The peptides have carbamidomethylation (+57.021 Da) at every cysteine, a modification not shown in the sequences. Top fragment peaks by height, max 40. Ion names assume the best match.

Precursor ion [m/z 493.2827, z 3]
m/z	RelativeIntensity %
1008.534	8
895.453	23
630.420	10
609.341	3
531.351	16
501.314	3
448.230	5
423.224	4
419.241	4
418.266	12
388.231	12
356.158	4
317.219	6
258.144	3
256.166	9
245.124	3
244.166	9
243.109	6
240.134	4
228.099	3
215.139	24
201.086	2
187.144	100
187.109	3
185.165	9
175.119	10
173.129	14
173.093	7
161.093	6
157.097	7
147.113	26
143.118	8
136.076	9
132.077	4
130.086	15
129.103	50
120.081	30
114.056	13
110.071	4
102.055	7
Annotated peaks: 147.113 y1+, 423.224 y3+, 895.453 y7+, 448.230 y7++, 1008.534 y8+, 215.139 b2+, 129.103 y1-H2O+, 130.086 y1-NH3+, 258.144 y2-H2O+, 187.144 a2+, 157.097 int VG, 256.166 int VGV, 102.055 imm E, 120.081 imm F
Suggested sequence: TLVGVISQEKFEK
How sure: 0.90
Modifications: none
Precursor error: +5.1 ppm
Cleavages seen: 5 of 12
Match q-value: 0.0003
Neutral mass: 1476.826 Da

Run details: Species sampled: Arabidopsis thaliana. Experimental condition: strain: Col-0; material: roots; treatment: naphthyl acetic acid; dose: 5 µM; time: 3 days after treatment (17 days growth); medium: 0.3x Murashige and Skoog, 1% sucrose, liquid; extract: anti-GFP co-immunoprecipitation of crosslinked microsomes. The proteins had been digested by trypsin. Acquisition was done on Q Exactive.